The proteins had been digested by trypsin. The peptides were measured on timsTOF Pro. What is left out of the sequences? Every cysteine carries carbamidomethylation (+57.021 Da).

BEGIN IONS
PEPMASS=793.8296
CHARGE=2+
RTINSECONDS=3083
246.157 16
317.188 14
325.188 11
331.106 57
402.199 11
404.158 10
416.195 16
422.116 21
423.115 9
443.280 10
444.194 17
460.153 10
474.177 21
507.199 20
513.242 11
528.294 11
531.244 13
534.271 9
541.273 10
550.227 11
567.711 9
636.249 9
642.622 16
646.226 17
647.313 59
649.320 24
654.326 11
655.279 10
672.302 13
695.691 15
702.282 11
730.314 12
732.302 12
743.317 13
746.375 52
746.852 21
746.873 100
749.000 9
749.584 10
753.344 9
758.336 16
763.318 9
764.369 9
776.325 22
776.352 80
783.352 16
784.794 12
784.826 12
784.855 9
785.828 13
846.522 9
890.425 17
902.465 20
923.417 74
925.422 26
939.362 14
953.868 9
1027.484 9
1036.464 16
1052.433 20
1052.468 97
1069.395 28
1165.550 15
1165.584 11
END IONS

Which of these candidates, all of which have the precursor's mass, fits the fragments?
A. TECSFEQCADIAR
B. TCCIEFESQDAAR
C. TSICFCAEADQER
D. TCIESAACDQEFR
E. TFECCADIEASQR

TCCIEFESQDAAR, candidate B. b and y ions matched in the spectrum: 2 for A, 9 for B, 1 for C, 1 for D and 1 for E.

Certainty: 0.99
Explained peaks: {"246.157": "y2", "317.188": "y3", "422.116": "b3", "646.226": "b5-H2O", "647.313": "y6", "743.317": "y12(2+)", "758.336": "y7-H2O", "776.352": "y7", "784.826": "precursor-H2O(2+)", "923.417": "y8", "1052.468": "y9", "1165.550": "y10"}